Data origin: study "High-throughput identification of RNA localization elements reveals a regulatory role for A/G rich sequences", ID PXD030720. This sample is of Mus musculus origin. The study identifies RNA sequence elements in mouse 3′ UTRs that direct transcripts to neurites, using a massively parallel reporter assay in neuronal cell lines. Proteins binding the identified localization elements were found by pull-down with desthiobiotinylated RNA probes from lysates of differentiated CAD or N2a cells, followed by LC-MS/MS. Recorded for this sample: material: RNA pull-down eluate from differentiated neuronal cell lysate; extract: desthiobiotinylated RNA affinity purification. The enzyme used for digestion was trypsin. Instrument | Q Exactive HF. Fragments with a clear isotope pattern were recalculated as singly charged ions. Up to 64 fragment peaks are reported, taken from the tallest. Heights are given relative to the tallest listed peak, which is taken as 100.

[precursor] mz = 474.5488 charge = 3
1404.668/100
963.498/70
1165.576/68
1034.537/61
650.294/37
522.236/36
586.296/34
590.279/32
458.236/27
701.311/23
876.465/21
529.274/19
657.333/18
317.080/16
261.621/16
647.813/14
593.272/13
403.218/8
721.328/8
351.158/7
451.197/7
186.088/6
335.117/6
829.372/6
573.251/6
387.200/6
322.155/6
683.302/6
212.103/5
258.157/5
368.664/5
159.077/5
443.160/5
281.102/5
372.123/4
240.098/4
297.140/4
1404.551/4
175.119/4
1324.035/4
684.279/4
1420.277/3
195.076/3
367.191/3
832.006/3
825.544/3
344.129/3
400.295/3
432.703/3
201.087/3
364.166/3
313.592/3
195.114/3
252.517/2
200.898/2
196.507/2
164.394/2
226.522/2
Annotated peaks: 175.12 [y1]; 322.16 [y2]; 451.20 [y3]; 522.24 [y4]; 261.62 [y4^2]; 593.27 [y5]; 297.14 [y5^2]; 650.29 [y6]; 721.33 [y7]; 573.25 [b5]; 701.31 [b6]; 351.16 [b6^2]; 829.37 [b8]; 258.16 [y2-CH4SO]; 387.20 [y3-CH4SO]; 458.24 [y4-CH4SO]; 529.27 [y5-CH4SO]; 586.30 [y6-CH4SO]; 657.33 [y7-CH4SO]; 683.30 [b6-H2O]; 684.28 [b6-NH3]
Candidate: KEEEGQAGAAEM[+15.9949]R
Est. probability: 0.99
Elemental formula: C55H92N18O24S
Theoretical neutral mass: 1420.6253 Da
Error: -0.5 ppm
Protein: CDK5 regulatory subunit-associated protein 3 (Cdk5rap3, Q99LM2)
Organism: Mus musculus
Observed mass: 1420.625 Da